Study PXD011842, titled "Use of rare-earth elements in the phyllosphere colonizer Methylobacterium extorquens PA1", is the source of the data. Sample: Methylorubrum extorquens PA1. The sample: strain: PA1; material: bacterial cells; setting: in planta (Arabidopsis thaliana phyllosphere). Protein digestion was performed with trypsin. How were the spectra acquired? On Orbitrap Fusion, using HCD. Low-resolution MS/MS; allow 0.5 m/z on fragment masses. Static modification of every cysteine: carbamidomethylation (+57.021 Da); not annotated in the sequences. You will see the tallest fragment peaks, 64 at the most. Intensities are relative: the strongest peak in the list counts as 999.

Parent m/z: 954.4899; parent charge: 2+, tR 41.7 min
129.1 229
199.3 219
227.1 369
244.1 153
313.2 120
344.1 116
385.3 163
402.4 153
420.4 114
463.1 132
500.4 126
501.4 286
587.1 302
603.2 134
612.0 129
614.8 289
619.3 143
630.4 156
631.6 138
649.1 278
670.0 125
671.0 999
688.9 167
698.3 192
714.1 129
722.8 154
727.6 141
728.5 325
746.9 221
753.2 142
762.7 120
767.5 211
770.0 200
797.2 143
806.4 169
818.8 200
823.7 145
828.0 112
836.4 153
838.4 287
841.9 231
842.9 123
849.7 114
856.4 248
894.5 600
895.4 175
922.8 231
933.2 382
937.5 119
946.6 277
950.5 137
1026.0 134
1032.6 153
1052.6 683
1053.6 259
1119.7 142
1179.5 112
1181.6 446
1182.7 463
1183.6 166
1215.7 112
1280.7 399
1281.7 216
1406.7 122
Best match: LIASDKVEGTPVYDSTGR (confidence 99%)
PTMs: none
Monoisotopic mass: 1906.9636 Da
Mass error: +0.9 ppm
Matched intensity: 34%
Backbone bonds with an ion: 8 of 17
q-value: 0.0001
Order taken from the database: A3-S4, G9-T10, P11-V12, Y13-R18
Explained peaks: y6+ 698.3; y8+ 894.5; y10+ 1052.6; y11+ 1181.6; y12+ 1280.7; y14++ 762.7; b2+ 227.1; b4+ 385.3; b5+ 500.4; b7+ 727.6; b8+ 856.4; a2+ 199.3; a12+ 1182.7; y8+ iso1 895.4; y10+ iso1 1053.6; y12+ iso1 1281.7